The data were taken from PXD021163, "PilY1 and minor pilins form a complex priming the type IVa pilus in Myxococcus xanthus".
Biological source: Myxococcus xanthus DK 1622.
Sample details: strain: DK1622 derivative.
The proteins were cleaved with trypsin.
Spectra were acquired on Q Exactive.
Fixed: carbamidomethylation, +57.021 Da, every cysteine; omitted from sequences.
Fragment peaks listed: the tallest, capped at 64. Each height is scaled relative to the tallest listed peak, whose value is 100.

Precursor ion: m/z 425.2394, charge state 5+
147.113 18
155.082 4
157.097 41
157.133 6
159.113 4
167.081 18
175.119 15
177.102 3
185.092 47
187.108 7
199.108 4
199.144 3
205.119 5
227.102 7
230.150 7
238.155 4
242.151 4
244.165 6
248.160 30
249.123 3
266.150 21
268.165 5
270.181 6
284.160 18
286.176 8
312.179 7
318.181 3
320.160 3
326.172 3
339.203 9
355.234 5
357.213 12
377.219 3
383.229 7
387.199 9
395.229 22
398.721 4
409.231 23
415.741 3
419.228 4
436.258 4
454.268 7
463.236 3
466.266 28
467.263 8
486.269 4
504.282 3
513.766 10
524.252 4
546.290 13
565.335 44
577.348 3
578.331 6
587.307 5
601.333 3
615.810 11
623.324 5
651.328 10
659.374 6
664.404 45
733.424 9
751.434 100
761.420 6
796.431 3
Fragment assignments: {"175.119": "y1", "312.179": "y2", "409.231": "y3", "205.119": "y3++", "546.290": "y4", "659.374": "y5", "796.431": "y6", "398.721": "y6++", "266.150": "y6+++", "513.766": "y8++", "615.810": "y10++", "651.328": "y11++", "242.151": "b2"}
ID: IQKPGLALAGFTEHLHPHR
ID confidence: 99%
Formula: C97H152N30O24 | Theoretical neutral mass: 2121.1596 Da | Precursor mass error: +0.5 ppm | Backbone bonds with an ion: 10 of 18 | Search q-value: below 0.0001 | Protein: HPr kinase/phosphorylase (hprK, Q1CY36) | Location: 37-55 | Species: Myxococcus xanthus | Measured neutral mass: 2121.161 Da